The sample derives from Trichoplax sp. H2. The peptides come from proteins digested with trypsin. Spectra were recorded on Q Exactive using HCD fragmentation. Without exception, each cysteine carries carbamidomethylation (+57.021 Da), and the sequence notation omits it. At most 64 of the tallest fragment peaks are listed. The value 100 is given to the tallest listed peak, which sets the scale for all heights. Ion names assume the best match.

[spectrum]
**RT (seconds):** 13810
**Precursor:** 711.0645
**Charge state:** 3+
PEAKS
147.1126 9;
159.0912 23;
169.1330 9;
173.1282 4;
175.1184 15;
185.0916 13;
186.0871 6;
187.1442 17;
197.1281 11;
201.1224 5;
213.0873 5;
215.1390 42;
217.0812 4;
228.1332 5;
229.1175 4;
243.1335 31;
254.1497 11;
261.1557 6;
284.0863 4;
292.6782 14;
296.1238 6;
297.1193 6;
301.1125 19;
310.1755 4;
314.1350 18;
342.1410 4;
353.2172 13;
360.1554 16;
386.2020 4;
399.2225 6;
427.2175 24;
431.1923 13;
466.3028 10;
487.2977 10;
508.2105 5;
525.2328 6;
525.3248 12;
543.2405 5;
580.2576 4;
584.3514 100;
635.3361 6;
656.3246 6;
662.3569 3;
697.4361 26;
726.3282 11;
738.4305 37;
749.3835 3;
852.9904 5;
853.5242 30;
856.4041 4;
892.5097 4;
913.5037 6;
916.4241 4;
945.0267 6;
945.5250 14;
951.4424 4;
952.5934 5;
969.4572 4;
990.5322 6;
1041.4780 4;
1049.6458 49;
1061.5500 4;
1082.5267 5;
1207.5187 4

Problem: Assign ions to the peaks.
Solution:
int(PV-28): 169.1330
y1: 175.1184
int(PS): 185.0916
int(GQ): 186.0871
int(PV): 197.1281
int(DL-28): 201.1224
a2: 215.1390
int(SE): 217.0812
int(DL): 229.1175
b2: 243.1335
int(PVG): 254.1497
y5(2+): 292.6782
int(PSE-18): 296.1238
int(GQD): 301.1125
int(PSE): 314.1350
int(PVGV): 353.2172
int(LPSE): 427.2175
int(PVGVI): 466.3028
y4: 487.2977
b5-18: 525.2328
y10(2+): 525.3248
b5: 543.2405
y5: 584.3514
b6: 656.3246
y6: 697.4361
y14(2+): 738.4305
y8: 853.5242
y18(2+): 945.0267
b9-18: 951.4424
y9: 952.5934
b9: 969.4572
y10: 1049.6458
b10: 1082.5267

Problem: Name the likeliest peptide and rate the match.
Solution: LEGQDLPSELPVGVIPPSKR
Est. probability: 99%
Next best: none close

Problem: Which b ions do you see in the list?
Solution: b2, b5, b6, b9 and b10.

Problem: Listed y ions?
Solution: y1, y4, y5, y6, y8, y9, y10, y14 and y18.

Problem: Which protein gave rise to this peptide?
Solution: Uncharacterized protein (TRIADDRAFT_18691, B3RLI5, Trichoplax adhaerens), residues 510 to 529.

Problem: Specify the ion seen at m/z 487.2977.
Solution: m/z 487.2977 represents y4, namely the last 4 residues (PSKR), charge 1+.